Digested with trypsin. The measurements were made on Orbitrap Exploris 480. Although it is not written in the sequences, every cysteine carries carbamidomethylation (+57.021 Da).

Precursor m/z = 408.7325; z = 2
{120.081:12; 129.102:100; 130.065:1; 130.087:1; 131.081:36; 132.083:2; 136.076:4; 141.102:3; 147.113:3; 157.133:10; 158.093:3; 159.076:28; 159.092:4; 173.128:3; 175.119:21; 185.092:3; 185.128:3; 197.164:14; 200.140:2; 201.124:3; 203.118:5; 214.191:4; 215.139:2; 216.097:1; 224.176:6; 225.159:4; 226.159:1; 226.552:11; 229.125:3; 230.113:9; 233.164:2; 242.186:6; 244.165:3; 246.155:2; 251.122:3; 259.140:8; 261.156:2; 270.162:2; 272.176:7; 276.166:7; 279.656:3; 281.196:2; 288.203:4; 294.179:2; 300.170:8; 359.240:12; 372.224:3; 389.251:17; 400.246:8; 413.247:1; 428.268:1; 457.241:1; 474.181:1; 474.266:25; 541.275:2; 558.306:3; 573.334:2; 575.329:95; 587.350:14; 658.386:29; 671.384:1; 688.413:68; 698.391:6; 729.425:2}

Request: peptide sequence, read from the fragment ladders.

The precursor ion (m/z 408.7325, charge 2+) has a neutral mass of 815.450 Da.

The y-ion series, read from the C-terminus, with a start of 19.018 (water plus a proton):
y1 175.119: +156.101 = R
y2 246.155: +71.036 = A
y3 359.240: +113.085 = L/I
y4 474.266: +115.026 = D
y5 587.350: +113.084 = L/I
y6 658.386: +71.036 = A
y7 729.425: +71.039 = A
The whole peptide (MH+) lies 87.03 above the last y ion, matching S

Here is the b series, read from the N-terminus and starting from a proton (1.007):
b2 159.076: +158.069 = a gap, perhaps A + S, or G + T
b3 230.113: +71.037 = A

With a calculated mass of 815.450 Da, SAAIDLAR is the matched peptide. These steps cannot tell L from I.

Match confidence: confident
Peak identities:
131.08,a2
132.08,a2 isotope
158.09,y1-NH3
159.08,b2
175.12,y1
230.11,b3
246.16,y2
294.18,y5++
359.24,y3
457.24,y4-NH3
474.27,y4
587.35,y5
658.39,y6
729.43,y7